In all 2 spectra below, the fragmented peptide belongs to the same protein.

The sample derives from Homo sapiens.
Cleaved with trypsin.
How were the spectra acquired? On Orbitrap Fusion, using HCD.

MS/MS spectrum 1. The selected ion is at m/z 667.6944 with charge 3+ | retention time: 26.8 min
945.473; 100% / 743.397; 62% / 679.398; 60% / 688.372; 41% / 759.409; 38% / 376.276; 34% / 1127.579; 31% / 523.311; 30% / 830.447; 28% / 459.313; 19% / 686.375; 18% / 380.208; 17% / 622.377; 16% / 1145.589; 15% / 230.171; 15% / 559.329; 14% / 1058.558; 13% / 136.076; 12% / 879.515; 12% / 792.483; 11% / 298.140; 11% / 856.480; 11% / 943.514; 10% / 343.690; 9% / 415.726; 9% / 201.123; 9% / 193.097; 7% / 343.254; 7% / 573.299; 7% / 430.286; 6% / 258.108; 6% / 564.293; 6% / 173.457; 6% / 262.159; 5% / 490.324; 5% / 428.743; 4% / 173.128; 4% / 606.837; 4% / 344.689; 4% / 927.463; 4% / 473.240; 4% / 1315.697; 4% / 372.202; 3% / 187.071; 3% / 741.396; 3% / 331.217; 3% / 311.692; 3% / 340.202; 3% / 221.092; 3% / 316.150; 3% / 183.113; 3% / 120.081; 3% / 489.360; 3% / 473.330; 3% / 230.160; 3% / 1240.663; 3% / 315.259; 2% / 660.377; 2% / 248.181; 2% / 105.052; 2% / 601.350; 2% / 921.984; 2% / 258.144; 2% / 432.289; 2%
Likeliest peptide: (+229.16)-TVEEAADLSLGYM(+15.99)K(+229.16) (prob. 99%)
Peak assignments: 136.076 (imm Y) | 173.128 (LS-28 internal) | 183.113 (LS-18 internal) | 187.071 (AD internal) | 193.097 (GY-28 internal) | 201.123 (LS internal) | 221.092 (GY internal) | 230.160 (y2-64(2+)) | 230.171 (intact tag) | 258.108 (AAD internal) | 258.144 (SLG internal) | 262.159 (y2(2+)) | 298.140 (DLS-18 internal) | 311.692 (y3-64(2+)) | 316.150 (DLS internal) | 331.217 (b1) | 340.202 (y4-64(2+)) | 343.690 (y3(2+)) | 372.202 (y4(2+)) | 376.276 (y1) | 428.743 (y5(2+)) | 430.286 (b2) | 459.313 (y2-64) | 523.311 (y2) | 559.329 (b3) | 622.377 (y3-64) | 660.377 (a4) | 679.398 (y4-64) | 686.375 (y3) | 688.372 (b4) | 741.396 (b5-18) | 743.397 (y4) | 759.409 (b5) | 792.483 (y5-64) | 830.447 (b6) | 856.480 (y5) | 879.515 (y6-64) | 927.463 (b7-18) | 943.514 (y6) | 945.473 (b7) | 1058.558 (b8) | 1127.579 (b9-18) | 1145.589 (b9) | 1240.663 (b10-18) | 1315.697 (b11)

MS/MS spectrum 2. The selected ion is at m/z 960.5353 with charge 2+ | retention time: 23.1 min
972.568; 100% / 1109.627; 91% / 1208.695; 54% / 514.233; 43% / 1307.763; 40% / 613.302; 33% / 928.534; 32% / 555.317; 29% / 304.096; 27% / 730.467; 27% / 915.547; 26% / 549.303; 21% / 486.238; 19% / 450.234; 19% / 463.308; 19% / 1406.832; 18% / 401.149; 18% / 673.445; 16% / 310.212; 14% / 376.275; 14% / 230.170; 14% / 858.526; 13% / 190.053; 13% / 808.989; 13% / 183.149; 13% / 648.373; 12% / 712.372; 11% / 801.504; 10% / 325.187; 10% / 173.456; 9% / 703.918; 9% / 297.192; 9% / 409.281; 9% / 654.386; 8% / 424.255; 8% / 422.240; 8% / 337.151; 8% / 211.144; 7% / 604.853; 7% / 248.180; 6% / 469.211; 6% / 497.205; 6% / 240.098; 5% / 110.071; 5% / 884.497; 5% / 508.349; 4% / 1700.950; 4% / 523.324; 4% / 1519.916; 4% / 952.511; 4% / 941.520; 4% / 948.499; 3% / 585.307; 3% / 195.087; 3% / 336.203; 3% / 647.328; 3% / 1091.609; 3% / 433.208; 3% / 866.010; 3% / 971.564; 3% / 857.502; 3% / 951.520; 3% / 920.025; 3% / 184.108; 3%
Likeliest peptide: (+42.01)-M(+15.99)NPIVVVHGGGAGPISK(+229.16) (prob. 99%)
Peak assignments: 110.071 (imm H) | 183.149 (PI-28 internal) | 190.053 (b1) | 195.087 (HG internal) | 211.144 (PI internal) | 230.170 (intact tag) | 240.098 (b2-64) | 304.096 (b2) | 310.212 (PIV internal) | 325.187 (NPI internal) | 336.203 (VVH internal) | 337.151 (b3-64) | 376.275 (y1) | 401.149 (b3) | 409.281 (PIVV internal) | 424.255 (NPIV internal) | 450.234 (b4-64) | 463.308 (y2) | 486.238 (a4) | 497.205 (b4-17) | 508.349 (PIVVV internal) | 514.233 (b4) | 549.303 (b5-64) | 555.317 (y10(2+)) | 585.307 (a5) | 604.853 (y11(2+)) | 613.302 (b5) | 648.373 (b6-64) | 654.386 (y12(2+)) | 673.445 (y4) | 703.918 (y13(2+)) | 712.372 (b6) | 730.467 (y5) | 801.504 (y6) | 808.989 (y15(2+)) | 857.502 (y16-17(2+)) | 858.526 (y7) | 866.010 (y16(2+)) | 884.497 (b8-64) | 915.547 (y8) | 928.534 (parent-64(2+)) | 941.520 (b9-64) | 948.499 (b8) | 951.520 (parent-18(2+)) | 972.568 (y9) | 1091.609 (y10-18) | 1109.627 (y10) | 1208.695 (y11) | 1307.763 (y12) | 1406.832 (y13) | 1519.916 (y14)

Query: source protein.
Isoaspartyl peptidase/L-asparaginase (ASRGL1, Q7L266).

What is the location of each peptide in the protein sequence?
MNPIVVVHGGGAGPISK (1-17), TVEEAADLSLGYMK (243-256).

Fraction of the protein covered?
10% coverage, from 31 of 308 residues.